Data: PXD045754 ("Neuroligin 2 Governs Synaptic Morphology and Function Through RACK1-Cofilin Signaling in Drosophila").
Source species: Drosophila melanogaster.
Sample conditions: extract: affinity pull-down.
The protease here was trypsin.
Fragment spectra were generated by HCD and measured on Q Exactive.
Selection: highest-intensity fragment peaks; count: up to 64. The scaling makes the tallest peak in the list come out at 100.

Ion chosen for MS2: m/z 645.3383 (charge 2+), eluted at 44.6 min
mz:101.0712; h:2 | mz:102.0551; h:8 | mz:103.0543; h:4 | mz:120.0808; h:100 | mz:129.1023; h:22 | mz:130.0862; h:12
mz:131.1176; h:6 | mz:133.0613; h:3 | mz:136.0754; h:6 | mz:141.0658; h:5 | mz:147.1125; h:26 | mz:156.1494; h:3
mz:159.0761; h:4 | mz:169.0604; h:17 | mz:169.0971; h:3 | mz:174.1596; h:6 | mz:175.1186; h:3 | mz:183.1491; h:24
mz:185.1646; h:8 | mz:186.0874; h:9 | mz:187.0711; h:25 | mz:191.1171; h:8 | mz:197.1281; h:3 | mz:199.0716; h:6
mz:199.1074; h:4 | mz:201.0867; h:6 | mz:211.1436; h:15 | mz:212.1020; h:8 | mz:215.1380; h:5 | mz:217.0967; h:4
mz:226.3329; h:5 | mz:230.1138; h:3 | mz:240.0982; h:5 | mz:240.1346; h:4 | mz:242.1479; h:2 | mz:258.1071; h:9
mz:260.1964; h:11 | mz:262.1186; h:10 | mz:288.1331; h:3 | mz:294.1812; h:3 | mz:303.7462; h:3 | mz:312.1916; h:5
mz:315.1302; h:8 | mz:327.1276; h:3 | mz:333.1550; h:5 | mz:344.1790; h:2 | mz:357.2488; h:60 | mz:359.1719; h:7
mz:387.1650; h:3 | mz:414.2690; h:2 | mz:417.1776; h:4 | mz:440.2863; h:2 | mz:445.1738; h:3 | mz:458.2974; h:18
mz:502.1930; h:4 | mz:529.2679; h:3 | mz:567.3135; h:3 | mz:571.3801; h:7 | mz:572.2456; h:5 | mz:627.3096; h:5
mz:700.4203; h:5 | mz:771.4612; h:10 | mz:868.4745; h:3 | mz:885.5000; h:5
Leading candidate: EGAFNAEITPIK
Confidence: 0.99
Modifications: none
Elemental formula: C58H92N14O19
Calculated mass: 1288.6663 Da
Precursor error: -3.3 ppm
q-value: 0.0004
Protein: HL08109p (Acaa, Q9VL70)
Organism: Drosophila melanogaster
Neutral mass: 1288.662 Da
Ions assigned:
a1: 102.06
immonium F: 120.08
y1-H2O: 129.10
y1-NH3: 130.09
y1: 147.11
a2: 159.08
b2-H2O: 169.06
internal PI-CO: 183.15
internal NA: 186.09
b2: 187.07
internal IT-H2O: 197.13
internal TP: 199.11
internal AE: 201.09
internal PI: 211.14
internal IT: 215.14
a3: 230.11
b3-H2O: 240.10
b3: 258.11
y2: 260.20
internal FN: 262.12
internal ITP-H2O: 294.18
internal ITP: 312.19
internal NAE: 315.13
internal AFN: 333.16
internal EIT: 344.18
y3: 357.25
b4-H2O: 387.17
y4-H2O: 440.29
y4: 458.30
b5-NH3: 502.19
y5: 571.38
b6-H2O: 572.25
y6: 700.42
y7: 771.46
y8-NH3: 868.47
y8: 885.50